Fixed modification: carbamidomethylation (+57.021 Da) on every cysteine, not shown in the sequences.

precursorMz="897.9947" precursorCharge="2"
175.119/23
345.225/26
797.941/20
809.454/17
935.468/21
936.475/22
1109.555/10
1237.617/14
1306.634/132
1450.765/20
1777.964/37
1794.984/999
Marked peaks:
175.119 → y1
345.225 → y3
797.941 → y16 2+
1450.765 → b15
809.454 → y7-NH3
1109.555 → y10-NH3
1237.617 → y12-NH3
1794.984 → parent
Putative peptide: SIGLGLGANGEPLRDVAR 60%

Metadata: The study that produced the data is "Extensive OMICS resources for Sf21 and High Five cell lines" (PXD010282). The study covers Spodoptera frugiperda and Trichoplusia ni. Recorded for this sample: strain: High Five; material: cells; extract: tryptic peptides, high pH reversed-phase prefractionated; method: MaxQuant Andromeda peak list, HCD FTMS. Proteins were digested with trypsin. Fragment peaks have been charge-reduced to 1+ wherever their charge could be determined.